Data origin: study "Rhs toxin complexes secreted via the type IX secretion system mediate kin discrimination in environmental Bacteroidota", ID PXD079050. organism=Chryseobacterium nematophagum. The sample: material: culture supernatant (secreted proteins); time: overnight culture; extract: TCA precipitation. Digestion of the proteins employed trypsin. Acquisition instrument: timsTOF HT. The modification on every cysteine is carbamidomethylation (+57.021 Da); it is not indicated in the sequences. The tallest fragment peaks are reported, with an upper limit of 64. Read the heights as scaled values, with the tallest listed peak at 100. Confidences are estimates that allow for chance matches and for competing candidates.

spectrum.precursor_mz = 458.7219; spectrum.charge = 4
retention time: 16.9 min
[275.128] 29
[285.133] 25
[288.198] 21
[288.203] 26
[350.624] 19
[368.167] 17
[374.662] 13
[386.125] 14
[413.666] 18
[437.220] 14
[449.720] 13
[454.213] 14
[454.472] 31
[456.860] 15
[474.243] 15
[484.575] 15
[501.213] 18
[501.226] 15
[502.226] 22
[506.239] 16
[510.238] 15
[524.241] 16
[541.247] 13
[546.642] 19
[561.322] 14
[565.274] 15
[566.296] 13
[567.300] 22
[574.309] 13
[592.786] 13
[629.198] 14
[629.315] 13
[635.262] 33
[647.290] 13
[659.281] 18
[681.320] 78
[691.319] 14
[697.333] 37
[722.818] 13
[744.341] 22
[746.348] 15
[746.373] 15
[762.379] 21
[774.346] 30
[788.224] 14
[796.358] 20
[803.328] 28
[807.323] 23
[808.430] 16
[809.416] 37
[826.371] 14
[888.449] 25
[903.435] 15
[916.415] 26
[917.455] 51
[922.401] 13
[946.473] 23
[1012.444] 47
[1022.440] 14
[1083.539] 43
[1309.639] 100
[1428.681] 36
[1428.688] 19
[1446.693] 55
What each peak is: 288.203 y2, 566.296 y4, 681.320 y5, 809.416 y6, 946.473 y7, 1083.539 y8, 1309.639 y10, 437.220 y10³⁺, 1446.693 y11, 1428.681 y11-H2O, 368.167 b3-H2O, 454.213 prec-H2O⁴⁺, 454.472 prec-NH3⁴⁺, 501.226 int HHPE, 629.315 int PEHHK, 744.341 int PEHHKD
Proposed sequence: TFHHPEHHKDYDLR [confident, 99%]
Mods: none | Calculated monoisotopic mass: 1830.8550 Da | Intensity explained: 36% | Cleavages seen: 8 of 13 | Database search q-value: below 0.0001 | Neutral mass: 1830.858 Da | Order taken from the database: T1-H3, P5-E6, Y11-D12, L13-R14